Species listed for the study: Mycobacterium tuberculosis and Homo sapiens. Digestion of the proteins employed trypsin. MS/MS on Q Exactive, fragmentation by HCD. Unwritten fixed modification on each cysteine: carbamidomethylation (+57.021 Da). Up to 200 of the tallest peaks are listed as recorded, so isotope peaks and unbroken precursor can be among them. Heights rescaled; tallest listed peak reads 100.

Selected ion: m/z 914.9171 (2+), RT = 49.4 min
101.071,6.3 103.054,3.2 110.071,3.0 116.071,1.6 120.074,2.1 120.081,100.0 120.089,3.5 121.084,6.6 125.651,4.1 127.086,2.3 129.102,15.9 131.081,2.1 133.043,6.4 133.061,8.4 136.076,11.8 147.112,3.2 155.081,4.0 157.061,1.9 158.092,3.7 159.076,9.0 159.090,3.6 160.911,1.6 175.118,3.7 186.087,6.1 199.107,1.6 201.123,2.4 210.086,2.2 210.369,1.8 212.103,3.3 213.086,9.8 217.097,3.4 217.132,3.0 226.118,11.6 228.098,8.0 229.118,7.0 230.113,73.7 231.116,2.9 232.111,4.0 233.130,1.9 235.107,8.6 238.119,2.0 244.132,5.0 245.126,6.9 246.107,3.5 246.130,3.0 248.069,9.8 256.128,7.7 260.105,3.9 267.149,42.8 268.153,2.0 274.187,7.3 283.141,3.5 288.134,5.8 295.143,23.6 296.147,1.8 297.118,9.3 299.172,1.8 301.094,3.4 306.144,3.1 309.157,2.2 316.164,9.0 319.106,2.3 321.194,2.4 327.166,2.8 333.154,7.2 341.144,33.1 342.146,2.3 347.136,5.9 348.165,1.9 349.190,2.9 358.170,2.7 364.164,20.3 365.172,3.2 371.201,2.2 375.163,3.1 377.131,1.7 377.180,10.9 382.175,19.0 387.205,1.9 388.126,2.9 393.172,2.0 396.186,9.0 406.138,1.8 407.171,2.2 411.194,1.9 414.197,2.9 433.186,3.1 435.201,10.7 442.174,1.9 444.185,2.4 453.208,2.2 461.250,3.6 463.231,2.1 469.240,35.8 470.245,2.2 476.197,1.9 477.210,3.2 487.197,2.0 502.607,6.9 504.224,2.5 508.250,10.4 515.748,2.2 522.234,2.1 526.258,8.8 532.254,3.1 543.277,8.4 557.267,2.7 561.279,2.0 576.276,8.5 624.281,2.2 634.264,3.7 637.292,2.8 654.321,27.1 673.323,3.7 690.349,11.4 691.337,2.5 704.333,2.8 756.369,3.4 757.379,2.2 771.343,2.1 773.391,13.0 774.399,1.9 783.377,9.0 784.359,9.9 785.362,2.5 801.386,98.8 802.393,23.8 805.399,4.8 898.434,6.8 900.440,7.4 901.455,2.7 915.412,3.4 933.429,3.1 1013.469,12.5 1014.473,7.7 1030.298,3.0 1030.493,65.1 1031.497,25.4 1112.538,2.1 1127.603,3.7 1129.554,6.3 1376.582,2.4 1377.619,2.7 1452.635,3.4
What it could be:
1. FFSASCVPGADKGQFPN | very strong, 99%
Calculated monoisotopic mass: 1827.8250 Da | Precursor error: -2.9 ppm | Cleavages seen: 10 of 16 | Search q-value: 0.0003 | From protein: Lactotransferrin (LTF, P02788) | Protein positions: 171-187 | Organism: Homo sapiens | Observed mass: 1827.820 Da | Residues whose order the peaks leave open: S5-C6, G9-D11, K12-Q14
Peak annotations: 120.08 = imm(F), 230.11 = y2, 1030.49 = y10, 267.15 = a2, 469.24 = int PGADK, 341.14 = int PGAD, 1031.50 = y10 13C, 295.14 = b2, 364.16 = b3-H2O, 382.18 = b3, 1013.47 = y10-NH3, 226.12 = int PGA, 690.35 = y6, 377.18 = y3, 435.20 = b4-H2O, 248.07 = int SC, 213.09 = y2-NH3, 159.08 = int SA, 526.26 = int PGADKG, 235.11 = int FS, 133.06 = y1, 228.10 = int SAS-H2O, 1014.47 = y10-NH3 13C, 333.15 = int GQF, 245.13 = int FP, 121.08 = imm(F) 13C, 133.04 = imm(C(cam)), 101.07 = imm(Q), 1129.55 = y11, 186.09 = int GQ, 347.14 = int SCV, 288.13 = int FSA-H2O, 232.11 = int CV-CO, 155.08 = int PG, 260.11 = int CV, 158.09 = int GQ-CO, 673.32 = y6-NH3, 461.25 = int KGQF, 246.11 = int SAS, 1452.64 = b14, 217.10 = int FS-H2O, 301.09 = int ASC-H2O, 212.10 = y2-H2O, 306.14 = int FSA, 933.43 = y9, 217.13 = int FP-CO, 231.12 = y2 13C, 342.15 = int PGAD 13C, 319.11 = int ASC, 127.09 = int PG-CO, 515.75 = y10(2+), 453.21 = b4, 470.25 = int PGADK 13C, 522.23 = b5-H2O, 1112.54 = y11-NH3, 131.08 = int SA-CO, 268.15 = a2 13C, 393.17 = int FSAS, 296.15 = b2 13C, 406.14 = int SASC